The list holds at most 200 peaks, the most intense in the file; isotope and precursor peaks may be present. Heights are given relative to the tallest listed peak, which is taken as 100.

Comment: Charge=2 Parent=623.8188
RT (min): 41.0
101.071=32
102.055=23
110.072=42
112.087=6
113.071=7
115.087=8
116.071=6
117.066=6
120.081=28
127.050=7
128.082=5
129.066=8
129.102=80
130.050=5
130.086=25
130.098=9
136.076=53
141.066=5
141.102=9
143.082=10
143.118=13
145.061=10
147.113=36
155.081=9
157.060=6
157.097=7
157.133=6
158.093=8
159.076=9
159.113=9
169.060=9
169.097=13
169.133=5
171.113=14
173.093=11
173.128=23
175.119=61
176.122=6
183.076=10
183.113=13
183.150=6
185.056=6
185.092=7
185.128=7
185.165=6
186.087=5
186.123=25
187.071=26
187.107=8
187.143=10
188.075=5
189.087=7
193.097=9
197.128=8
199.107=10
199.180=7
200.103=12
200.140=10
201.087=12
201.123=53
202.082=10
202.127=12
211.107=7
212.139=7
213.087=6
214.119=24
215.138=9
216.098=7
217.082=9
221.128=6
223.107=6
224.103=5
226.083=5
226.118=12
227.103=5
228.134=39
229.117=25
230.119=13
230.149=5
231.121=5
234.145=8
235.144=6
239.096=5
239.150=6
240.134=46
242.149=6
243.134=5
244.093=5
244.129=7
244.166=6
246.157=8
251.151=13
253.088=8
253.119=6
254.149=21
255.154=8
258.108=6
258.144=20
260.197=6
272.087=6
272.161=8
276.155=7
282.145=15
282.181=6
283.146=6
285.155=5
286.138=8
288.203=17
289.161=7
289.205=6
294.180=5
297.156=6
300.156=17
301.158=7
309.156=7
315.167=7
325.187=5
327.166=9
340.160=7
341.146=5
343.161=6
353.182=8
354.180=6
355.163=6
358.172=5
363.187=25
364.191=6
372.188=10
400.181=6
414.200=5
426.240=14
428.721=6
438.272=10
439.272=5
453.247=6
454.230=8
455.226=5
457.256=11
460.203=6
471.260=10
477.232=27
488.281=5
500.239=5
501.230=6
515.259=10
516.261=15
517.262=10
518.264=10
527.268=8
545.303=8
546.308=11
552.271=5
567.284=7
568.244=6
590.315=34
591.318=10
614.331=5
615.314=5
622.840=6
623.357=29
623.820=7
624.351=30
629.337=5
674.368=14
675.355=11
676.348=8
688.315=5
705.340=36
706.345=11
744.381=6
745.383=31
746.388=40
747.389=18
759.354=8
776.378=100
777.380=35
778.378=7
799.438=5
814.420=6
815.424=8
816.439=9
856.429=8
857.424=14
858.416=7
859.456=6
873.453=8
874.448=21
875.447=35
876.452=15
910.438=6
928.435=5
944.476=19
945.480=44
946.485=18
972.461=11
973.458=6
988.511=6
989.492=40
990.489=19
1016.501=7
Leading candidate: GSINVADLNSEK
Assignment confidence: 0.99
Explained intensity: 32%
Bond coverage: 10 of 11
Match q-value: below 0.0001
Observed mass: 1245.623 Da
Residues the ladder does not order: G1-S2
Ion assignments: 102.055 (Imm-E), 117.066 (a2), 127.050 (b2-H2O), 129.102 (y1-H2O), 130.086 (y1-NH3), 145.061 (b2), 147.113 (y1), 230.149 (a3), 240.134 (b3-H2O), 258.144 (b3), 276.155 (y2), 285.155 (int NVA), 286.138 (int VAD), 297.156 (int SIN-H2O), 300.156 (int ADL), 301.158 (int ADL isotope), 315.167 (int SIN), 343.161 (int DLN), 354.180 (b4-H2O), 355.163 (b4-NH3), 363.187 (y3), 364.191 (y3 isotope), 372.188 (b4), 400.181 (int NVAD), 414.200 (int ADLN), 453.247 (b5-H2O), 454.230 (b5-NH3), 460.203 (y4-NH3), 471.260 (b5), 477.232 (y4), 590.315 (y5), 591.318 (y5 isotope), 623.820 (prec 2+), 688.315 (y6-NH3), 705.340 (y6), 706.345 (y6 isotope), 759.354 (y7-NH3), 776.378 (y7), 777.380 (y7 isotope), 778.378 (y7 2nd isotope), 858.416 (y8-NH3), 875.447 (y8), 876.452 (y8 isotope), 972.461 (y9-NH3), 973.458 (y9-NH3 isotope), 989.492 (y9), 990.489 (y9 isotope)

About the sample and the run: Material from Drosophila melanogaster was analysed. The protease used was trypsin. How were the spectra acquired? On Q Exactive, using HCD.